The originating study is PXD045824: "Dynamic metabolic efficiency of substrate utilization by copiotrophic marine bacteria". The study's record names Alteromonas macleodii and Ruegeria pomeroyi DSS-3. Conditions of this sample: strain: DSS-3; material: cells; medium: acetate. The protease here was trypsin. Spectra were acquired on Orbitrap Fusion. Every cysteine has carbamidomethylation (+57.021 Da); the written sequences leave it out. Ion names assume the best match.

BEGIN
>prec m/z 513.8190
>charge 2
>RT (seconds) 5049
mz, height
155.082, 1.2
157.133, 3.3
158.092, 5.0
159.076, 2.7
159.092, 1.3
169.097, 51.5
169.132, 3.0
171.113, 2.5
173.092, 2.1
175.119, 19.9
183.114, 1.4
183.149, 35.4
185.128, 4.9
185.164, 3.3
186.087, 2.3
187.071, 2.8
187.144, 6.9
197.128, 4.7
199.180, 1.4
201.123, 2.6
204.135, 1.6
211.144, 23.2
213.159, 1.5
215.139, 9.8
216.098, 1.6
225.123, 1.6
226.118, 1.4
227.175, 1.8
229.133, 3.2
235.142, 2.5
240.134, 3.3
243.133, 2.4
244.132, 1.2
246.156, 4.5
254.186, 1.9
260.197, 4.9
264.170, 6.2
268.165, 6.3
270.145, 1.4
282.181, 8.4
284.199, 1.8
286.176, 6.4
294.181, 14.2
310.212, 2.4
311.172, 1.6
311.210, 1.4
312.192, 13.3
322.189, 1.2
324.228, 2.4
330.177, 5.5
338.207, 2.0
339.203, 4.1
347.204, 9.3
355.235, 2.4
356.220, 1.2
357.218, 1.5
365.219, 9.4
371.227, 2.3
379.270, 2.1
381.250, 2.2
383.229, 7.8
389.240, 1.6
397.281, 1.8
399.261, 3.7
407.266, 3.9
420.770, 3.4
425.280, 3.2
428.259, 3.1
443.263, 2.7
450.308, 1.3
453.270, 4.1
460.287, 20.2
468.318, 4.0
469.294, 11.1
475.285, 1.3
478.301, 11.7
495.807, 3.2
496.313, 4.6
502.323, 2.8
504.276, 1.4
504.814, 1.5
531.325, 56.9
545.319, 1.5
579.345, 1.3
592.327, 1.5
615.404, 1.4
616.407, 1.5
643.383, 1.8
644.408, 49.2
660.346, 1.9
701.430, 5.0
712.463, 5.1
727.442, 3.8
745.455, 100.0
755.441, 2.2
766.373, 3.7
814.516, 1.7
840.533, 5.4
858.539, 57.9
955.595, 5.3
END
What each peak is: 175.119 [y(1)]; 246.156 [y(2)]; 347.204 [y(3)]; 460.287 [y(4)]; 531.325 [y(5)]; 644.408 [y(6)]; 745.455 [y(7)]; 858.539 [y(8)]; 955.595 [y(9)]; 478.301 [y(9) 2+]; 169.097 [b(2)]; 282.181 [b(3)]; 383.229 [b(4)]; 496.313 [b(5)]; 158.092 [y(1)-NH3]; 229.133 [y(2)-NH3]; 330.177 [y(3)-NH3]; 443.263 [y(4)-NH3]; 727.442 [y(7)-H2O]; 840.533 [y(8)-H2O]; 420.770 [y(8)-H2O 2+]; 469.294 [y(9)-H2O 2+]; 264.170 [b(3)-H2O]; 365.219 [b(4)-H2O]; 254.186 [a(3)]; 355.235 [a(4)]; 468.318 [a(5)]; 504.814 [precursor-H2O 2+]; 155.082 [internal TA-H2O]; 157.133 [internal LA-CO]; 173.092 [internal TA]; 183.149 [internal PL-CO]; 185.128 [internal LA]; 187.144 [internal LT-CO]; 197.128 [internal LT-H2O]; 211.144 [internal PL]; 215.139 [internal LT]; 268.165 [internal TLA-H2O]; 286.176 [internal TLA]; 294.181 [internal PLT-H2O]; 312.192 [internal PLT]; 399.261 [internal LTLA]
Candidate peptides:
#1 APLTLALTAR, 99%
Formula: C46H83N13O13
Monoisotopic mass: 1025.6233 Da
Precursor error: +0.1 ppm
Explained intensity: 82%
Bond coverage: 9 of 9
Protein match: Uncharacterized protein (SPO2723, Q5LPX3)
Protein's organism: Ruegeria pomeroyi
Observed mass: 1025.623 Da